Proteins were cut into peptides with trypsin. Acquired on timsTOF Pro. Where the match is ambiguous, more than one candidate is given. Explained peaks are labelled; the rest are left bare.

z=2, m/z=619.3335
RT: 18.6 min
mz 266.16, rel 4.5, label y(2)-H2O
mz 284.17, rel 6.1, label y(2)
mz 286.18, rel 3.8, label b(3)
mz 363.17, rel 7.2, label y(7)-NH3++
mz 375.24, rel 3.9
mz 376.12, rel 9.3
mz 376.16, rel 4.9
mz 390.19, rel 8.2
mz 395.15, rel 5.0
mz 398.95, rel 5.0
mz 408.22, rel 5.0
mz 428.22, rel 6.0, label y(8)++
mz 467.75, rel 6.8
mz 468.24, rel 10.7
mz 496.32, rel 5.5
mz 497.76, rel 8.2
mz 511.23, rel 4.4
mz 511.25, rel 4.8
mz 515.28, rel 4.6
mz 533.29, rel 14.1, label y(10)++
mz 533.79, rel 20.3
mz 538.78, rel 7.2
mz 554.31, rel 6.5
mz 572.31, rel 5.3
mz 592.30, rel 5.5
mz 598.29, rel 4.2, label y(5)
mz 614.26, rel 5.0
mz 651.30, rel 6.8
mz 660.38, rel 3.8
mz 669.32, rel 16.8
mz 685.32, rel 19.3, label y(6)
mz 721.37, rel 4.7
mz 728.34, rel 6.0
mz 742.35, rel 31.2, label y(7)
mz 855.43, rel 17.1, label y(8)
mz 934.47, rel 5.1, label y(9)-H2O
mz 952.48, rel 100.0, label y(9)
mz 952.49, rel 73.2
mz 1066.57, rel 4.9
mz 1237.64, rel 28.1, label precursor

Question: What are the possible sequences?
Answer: TALPLGSAQDHK
Estimated confidence: near certain